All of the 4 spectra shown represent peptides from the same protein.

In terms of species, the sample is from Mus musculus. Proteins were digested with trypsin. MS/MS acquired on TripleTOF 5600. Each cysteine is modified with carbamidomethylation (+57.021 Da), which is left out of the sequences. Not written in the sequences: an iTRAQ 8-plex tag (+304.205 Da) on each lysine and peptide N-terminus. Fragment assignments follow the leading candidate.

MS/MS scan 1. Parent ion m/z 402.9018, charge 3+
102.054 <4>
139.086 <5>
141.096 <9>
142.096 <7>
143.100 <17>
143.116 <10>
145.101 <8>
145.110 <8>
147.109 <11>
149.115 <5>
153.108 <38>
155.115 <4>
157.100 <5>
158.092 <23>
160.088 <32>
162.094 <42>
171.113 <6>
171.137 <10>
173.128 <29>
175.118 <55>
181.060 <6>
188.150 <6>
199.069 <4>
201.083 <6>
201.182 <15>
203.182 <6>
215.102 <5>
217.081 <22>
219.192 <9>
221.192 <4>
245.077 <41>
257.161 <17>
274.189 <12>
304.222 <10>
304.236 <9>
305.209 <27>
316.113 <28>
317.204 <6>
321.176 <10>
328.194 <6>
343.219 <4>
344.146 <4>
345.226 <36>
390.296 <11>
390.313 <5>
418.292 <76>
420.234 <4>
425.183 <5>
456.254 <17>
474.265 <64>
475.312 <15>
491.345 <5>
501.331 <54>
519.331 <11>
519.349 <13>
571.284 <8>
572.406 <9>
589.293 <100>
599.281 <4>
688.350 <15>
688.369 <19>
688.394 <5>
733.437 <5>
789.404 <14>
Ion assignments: 175.12 y1 | 274.19 y2 | 345.23 y3 | 474.27 y4 | 589.29 y5 | 688.37 y6 | 789.40 y7 | 418.29 b1 | 519.35 b2 | 733.44 b4 | 158.09 y1-17 | 257.16 y2-17 | 328.19 y3-17 | 456.25 y4-18 | 571.28 y5-18 | 501.33 b2-18 | 390.30 a1 | 491.35 a2 | 143.12 internal-AV-28 | 171.11 internal-AV | 215.10 internal-VD | 217.08 internal-DE-28 | 245.08 internal-DE | 316.11 internal-DEA | 344.15 internal-VDE | 102.05 Imm-E | 305.21 whole tag
Proposed sequence: LTVDEAVR
Match confidence: 99%

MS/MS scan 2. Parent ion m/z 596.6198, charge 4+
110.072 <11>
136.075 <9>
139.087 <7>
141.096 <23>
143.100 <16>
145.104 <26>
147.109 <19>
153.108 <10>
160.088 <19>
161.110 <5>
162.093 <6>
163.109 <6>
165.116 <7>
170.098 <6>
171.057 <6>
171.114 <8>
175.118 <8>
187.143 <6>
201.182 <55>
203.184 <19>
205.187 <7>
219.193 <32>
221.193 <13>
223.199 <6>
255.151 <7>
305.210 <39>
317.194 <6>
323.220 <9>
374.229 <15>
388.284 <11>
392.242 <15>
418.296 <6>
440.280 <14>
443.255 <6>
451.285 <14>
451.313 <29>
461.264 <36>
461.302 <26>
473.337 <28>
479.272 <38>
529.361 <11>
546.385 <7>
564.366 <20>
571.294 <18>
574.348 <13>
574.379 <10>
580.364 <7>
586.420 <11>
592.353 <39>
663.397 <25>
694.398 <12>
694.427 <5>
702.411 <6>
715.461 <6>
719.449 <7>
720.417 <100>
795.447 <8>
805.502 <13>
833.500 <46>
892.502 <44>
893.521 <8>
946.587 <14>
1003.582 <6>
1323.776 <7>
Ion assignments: 451.31 y1 | 580.36 y2 | 694.40 y3 | 795.45 y4 | 892.50 y5 | 719.45 y7^2 | 392.24 b1 | 479.27 b2 | 592.35 b3 | 663.40 b4 | 720.42 b5 | 833.50 b6 | 946.59 b7 | 461.26 b2-18 | 574.35 b3-18 | 702.41 b5-18 | 451.29 a2 | 564.37 a3 | 805.50 a6 | 305.21 whole tag
Proposed sequence: SSIAGLLLKPTNEK
Match confidence: 99%

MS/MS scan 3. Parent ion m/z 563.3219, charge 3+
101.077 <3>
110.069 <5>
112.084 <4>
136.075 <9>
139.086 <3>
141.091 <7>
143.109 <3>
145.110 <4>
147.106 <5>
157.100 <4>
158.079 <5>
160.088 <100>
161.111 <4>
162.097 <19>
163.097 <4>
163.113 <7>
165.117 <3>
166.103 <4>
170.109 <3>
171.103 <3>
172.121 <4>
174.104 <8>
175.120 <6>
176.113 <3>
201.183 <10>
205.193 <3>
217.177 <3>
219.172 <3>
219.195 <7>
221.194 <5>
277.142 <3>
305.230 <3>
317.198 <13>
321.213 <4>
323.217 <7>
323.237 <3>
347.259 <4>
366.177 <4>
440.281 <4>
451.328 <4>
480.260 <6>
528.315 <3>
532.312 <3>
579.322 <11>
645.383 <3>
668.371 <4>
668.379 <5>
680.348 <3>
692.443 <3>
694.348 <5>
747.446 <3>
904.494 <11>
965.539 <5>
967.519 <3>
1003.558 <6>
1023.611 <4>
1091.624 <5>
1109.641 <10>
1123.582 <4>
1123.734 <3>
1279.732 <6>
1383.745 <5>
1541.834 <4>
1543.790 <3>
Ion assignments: 175.12 y1 | 480.26 y4 | 579.32 y5 | 694.35 y6 | 904.49 y8 | 1003.56 y9 | 1109.64 b7 | 1279.73 b9 | 668.38 b3-17 | 1091.62 b7-18 | 110.07 Imm-H | 136.08 Imm-Y
Proposed sequence: SHRVPLDVAYAR
Match confidence: 99%

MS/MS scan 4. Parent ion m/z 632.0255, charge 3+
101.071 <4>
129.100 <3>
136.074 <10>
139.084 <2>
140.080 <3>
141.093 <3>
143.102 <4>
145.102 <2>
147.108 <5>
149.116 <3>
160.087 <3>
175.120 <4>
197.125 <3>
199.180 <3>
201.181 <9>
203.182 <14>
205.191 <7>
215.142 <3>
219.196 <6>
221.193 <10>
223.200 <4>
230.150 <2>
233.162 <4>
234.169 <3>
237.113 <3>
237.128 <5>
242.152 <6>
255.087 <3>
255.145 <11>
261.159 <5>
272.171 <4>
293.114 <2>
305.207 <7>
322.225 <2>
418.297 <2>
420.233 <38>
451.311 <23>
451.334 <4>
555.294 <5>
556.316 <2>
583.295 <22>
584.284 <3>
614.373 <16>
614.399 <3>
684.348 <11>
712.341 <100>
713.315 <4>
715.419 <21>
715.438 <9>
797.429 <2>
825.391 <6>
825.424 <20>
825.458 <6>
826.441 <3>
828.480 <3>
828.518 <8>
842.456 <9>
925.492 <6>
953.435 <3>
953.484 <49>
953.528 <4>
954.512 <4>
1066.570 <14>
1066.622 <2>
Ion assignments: 451.31 y1 | 614.37 y2 | 715.44 y3 | 828.52 y4 | 420.23 b1 | 583.30 b2 | 712.34 b3 | 825.42 b4 | 953.48 b5 | 1066.57 b6 | 555.29 a2 | 684.35 a3 | 797.43 a4 | 925.49 a5 | 101.07 Imm-Q | 136.07 Imm-Y
Proposed sequence: DYELQLITYK
Match confidence: 99%

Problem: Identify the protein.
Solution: Plectin (Plec, Q9QXS1).